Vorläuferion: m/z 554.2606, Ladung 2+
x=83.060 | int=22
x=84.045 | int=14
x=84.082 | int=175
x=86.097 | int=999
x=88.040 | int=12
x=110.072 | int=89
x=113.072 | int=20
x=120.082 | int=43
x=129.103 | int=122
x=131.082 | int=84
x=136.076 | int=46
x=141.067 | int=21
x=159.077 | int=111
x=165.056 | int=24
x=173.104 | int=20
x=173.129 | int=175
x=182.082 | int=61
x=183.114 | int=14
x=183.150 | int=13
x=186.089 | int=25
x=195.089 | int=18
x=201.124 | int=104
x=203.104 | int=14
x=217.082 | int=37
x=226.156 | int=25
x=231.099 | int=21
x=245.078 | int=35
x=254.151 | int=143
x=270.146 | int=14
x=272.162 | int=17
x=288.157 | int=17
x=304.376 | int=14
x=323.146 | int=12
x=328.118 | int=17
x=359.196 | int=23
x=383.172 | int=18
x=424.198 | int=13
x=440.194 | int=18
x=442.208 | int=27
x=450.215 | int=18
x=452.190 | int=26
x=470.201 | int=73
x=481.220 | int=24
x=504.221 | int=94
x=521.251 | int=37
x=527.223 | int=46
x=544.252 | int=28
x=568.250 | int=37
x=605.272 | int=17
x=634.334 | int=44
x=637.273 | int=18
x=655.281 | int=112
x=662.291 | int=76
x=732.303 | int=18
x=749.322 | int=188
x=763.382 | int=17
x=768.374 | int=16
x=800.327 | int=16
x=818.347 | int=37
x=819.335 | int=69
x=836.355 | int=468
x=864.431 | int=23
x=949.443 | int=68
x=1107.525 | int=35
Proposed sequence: ASISSGTHGQY
Estimated confidence: 0.99
Modified residues: none
Elemental formula: C46H70N14O18
Theoretical neutral mass: 1106.4993 Da
Intensity explained: 71%
Backbone bonds with an ion: 7 of 10
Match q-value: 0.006
From protein: Synaptojanin-2 (SYNJ2, O15056)
Protein's organism: Homo sapiens
Explained peaks: 84.045: Q-NH3 immonium, 86.097: L/I immonium, 110.072: H immonium, 131.082: a2, 136.076: Y immonium, 141.067: b2-H2O, 159.077: b2, 173.129: internal SI-CO, 182.082: y1, 183.114: internal SI-H2O, 186.089: internal GQ, 195.089: internal HG, 201.124: internal SI, 254.151: b3-H2O, 270.146: internal SIS-H2O, 272.162: b3, 288.157: internal SIS, 323.146: internal HGQ, 359.196: b4, 383.172: internal SGTH, 424.198: internal THGQ, 504.221: y4, 605.272: y5, 662.291: y6, 732.303: y7-NH3, 749.322: y7, 818.347: y8-H2O, 819.335: y8-NH3, 836.355: y8, 949.443: y9

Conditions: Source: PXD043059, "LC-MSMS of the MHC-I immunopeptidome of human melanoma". Sample species: Homo sapiens. Experimental condition: extract: MHC class I immunoprecipitated peptides. The peptides went into the measurement without being digested by a protease. Spectra from orbitrap.